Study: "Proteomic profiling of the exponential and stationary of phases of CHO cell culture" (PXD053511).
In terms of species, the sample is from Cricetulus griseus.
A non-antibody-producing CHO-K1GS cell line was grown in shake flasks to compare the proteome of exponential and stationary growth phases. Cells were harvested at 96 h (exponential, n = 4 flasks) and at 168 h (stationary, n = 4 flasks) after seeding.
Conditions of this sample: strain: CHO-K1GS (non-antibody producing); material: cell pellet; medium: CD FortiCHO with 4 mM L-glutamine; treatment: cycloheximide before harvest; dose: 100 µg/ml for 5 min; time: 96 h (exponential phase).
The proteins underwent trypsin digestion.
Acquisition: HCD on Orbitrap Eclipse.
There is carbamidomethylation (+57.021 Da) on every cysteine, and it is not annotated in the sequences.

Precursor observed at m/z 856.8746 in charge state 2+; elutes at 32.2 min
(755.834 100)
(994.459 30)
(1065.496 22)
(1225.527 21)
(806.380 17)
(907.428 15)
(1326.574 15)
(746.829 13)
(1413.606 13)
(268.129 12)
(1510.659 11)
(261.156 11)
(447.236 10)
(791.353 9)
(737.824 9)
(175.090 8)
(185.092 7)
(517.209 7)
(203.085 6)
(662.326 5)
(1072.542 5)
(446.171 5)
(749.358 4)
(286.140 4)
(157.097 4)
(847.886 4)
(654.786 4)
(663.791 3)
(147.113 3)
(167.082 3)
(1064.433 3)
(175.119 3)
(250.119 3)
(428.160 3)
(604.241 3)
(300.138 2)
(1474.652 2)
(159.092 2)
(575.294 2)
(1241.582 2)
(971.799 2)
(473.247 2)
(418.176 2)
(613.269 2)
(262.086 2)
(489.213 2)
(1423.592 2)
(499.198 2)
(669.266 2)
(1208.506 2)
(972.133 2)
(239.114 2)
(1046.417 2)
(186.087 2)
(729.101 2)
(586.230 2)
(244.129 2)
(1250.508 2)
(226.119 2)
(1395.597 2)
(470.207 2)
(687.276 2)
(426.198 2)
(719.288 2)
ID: MAPSTCASTGSSQWNK - very strong, 99%
Mods: only the fixed ones | Theoretical neutral mass: 1711.7294 Da | Intensity explained: 86% | Measured neutral mass: 1711.735 Da | Stretches of unproven order: none
Fragment assignments: y1 147.113, internal PS-28 157.097, imm(W) 159.092, internal PS-18 167.082, a2 175.090, internal PS 185.092, b2 203.085, y2-17 244.129, y2 261.156, internal TC 262.086, internal PST-18 268.129, internal PST 286.140, b3 300.138, internal PSTC 446.171, y3 447.236, b5-18 470.207, internal SSQW 489.213, internal PSTCA 517.209, y4 575.294, internal PSTCAS 604.241, y11(2+) 613.269, y12-18(2+) 654.786, y5 662.326, y12(2+) 663.791, b7 719.288, y14-18(2+) 746.829, y6 749.358, y14(2+) 755.834, y15(2+) 791.353, y7 806.380, y8 907.428, y9 994.459, y10 1065.496, y11-17 1208.506, y11 1225.527, y12 1326.574, y13-18 1395.597, y13 1413.606, y14 1510.659